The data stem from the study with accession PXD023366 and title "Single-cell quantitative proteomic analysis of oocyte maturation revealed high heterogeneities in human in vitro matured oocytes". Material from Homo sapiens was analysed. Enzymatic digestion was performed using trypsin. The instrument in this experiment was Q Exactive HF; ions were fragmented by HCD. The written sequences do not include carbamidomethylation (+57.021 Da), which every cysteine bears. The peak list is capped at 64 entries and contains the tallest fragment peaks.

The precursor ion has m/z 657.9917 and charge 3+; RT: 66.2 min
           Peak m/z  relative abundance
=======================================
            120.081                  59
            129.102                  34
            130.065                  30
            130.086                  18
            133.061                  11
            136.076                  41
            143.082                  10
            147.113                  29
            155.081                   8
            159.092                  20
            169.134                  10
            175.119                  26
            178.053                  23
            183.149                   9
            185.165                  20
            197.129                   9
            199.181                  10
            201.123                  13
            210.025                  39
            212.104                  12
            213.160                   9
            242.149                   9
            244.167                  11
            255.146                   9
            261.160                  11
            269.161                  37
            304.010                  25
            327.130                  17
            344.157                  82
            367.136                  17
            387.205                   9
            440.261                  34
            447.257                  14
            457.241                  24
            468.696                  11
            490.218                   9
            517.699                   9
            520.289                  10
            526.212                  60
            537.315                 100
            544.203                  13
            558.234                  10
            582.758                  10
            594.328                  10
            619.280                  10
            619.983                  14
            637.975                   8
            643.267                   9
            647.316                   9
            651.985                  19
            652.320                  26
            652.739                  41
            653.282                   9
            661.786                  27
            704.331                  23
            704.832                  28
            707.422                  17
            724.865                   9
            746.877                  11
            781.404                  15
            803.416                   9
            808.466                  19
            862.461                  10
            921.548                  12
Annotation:
175.119 y1+ +R
440.261 y4+ +PAP
537.315 y5+ +P
269.161 y5++
707.422 y7+ +GI
808.466 y8+ +T
921.548 y9+ +L
746.877 y14++
803.416 y15++ +L
367.136 b3+ +DNH
526.212 b9++
582.758 b10++ +L
661.786 b12++ +TG
255.146 y2-NH3+
520.289 y5-NH3+
517.699 b9-NH3++
651.985 parent-H2O+++
652.320 parent-NH3+++
120.081 F immonium
Top hit: DNHLLGTFDLTGIPPAPR plus a calcium ion in place of two protons (+37.947 Da), site not determined [90%]
Source protein: Endoplasmic reticulum chaperone BiP (HSPA5, P11021)
Protein positions: 475-492
Protein's organism: Homo sapiens
Neutral mass: 1970.953 Da